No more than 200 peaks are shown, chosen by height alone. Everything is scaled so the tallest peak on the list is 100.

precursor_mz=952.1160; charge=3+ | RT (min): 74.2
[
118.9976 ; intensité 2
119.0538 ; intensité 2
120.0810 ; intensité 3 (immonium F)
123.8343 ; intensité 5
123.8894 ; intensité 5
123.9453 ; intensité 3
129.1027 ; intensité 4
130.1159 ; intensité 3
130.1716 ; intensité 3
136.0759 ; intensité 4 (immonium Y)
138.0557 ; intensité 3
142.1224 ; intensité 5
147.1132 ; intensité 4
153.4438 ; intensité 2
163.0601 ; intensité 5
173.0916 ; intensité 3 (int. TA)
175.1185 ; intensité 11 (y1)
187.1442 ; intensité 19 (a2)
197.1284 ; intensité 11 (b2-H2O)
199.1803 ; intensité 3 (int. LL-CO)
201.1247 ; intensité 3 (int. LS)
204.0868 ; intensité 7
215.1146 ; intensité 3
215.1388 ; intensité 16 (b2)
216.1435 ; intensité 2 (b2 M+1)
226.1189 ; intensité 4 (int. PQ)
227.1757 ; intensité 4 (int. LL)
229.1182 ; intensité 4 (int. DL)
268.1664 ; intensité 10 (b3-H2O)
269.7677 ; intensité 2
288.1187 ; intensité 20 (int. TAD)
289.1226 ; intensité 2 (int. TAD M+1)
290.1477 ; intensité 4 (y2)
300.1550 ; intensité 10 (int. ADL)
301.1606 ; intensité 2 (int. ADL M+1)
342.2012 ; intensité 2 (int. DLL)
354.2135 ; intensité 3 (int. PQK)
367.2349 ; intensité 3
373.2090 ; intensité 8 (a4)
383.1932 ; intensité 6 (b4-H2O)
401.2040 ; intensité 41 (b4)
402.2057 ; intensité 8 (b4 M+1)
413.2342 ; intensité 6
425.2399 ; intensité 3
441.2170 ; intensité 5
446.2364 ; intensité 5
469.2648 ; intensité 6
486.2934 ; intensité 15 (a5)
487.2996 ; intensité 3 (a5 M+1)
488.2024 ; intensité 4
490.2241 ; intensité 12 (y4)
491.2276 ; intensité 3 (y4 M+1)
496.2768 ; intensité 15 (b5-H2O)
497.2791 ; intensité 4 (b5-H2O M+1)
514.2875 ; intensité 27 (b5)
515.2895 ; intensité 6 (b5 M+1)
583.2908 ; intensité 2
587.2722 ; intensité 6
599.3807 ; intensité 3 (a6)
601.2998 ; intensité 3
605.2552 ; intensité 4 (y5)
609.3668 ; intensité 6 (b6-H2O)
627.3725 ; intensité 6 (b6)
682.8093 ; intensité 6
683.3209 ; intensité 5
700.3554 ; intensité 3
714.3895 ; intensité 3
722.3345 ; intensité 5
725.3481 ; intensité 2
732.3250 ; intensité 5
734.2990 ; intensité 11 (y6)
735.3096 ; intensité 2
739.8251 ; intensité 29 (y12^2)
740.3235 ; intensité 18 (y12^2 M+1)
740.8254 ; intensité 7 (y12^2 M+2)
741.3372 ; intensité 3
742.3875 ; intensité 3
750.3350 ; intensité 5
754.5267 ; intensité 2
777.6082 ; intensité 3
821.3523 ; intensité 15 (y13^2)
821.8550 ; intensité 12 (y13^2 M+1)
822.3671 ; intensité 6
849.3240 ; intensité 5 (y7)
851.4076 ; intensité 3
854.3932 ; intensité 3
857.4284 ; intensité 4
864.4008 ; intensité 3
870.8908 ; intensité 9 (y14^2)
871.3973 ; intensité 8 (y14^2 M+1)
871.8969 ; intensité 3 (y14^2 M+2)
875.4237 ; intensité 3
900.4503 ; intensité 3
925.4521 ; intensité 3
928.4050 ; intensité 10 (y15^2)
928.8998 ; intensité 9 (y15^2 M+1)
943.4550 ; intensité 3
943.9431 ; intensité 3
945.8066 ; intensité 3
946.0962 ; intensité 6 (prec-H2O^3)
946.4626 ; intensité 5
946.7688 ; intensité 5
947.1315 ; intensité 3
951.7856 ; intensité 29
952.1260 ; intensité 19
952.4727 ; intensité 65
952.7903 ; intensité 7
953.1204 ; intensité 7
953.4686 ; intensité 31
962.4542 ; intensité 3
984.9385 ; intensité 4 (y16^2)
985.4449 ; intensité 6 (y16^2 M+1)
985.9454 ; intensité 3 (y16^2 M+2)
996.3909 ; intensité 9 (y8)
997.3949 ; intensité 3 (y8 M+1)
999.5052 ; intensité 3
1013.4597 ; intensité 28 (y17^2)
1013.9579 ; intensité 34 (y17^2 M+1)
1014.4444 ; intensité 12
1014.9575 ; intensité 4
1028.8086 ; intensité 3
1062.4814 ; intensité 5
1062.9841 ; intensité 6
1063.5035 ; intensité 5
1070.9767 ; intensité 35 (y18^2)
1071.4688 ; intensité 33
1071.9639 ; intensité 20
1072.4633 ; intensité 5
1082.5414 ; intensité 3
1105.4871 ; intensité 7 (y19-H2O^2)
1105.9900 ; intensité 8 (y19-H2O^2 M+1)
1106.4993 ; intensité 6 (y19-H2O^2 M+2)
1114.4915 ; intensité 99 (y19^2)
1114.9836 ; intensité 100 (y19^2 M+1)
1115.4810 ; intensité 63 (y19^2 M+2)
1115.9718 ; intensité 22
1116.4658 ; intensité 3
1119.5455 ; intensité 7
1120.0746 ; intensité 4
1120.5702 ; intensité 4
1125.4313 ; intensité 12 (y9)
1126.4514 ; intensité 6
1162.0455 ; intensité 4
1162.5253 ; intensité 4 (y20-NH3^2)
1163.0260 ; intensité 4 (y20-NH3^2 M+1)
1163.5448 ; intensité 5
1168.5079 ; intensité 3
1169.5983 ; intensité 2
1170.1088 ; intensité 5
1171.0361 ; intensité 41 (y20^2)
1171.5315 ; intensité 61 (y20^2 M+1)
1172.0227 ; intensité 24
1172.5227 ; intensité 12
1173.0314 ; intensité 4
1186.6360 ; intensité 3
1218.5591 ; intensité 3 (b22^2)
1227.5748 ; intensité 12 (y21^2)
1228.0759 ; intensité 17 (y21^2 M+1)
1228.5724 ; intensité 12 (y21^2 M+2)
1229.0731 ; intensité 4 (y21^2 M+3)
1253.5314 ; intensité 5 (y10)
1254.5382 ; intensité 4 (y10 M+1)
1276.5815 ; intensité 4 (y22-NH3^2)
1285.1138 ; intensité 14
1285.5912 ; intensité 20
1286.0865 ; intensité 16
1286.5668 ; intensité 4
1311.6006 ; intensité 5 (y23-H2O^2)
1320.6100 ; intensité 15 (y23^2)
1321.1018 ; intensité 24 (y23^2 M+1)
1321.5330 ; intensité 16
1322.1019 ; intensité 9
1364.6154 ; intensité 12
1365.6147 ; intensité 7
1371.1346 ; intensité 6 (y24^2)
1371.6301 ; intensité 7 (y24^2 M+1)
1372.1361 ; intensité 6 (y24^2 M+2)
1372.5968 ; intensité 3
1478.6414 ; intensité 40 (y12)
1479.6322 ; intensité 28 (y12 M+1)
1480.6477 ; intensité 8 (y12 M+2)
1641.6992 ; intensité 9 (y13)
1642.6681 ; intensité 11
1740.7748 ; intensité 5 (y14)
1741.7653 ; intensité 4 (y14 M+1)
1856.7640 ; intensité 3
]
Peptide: ITADLLSN(deam)GIDVYPQKEFDEDAEDR
ID confidence: 99%
Intensity explained: 64%
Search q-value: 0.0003
Species: Mus musculus
Neutral mass: 2853.326 Da
Residues whose order the peaks leave open: A3-D4, P14-Q15

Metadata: Taxonomy: Mus musculus. The sample: material: primary myoblasts; genotype: floxed control (Tnf flox); time: 2 days differentiation; extract: cytoplasmic protein fraction. Digestion of the proteins employed trypsin. Instrument: Orbitrap Exploris 480 (fragmentation by HCD).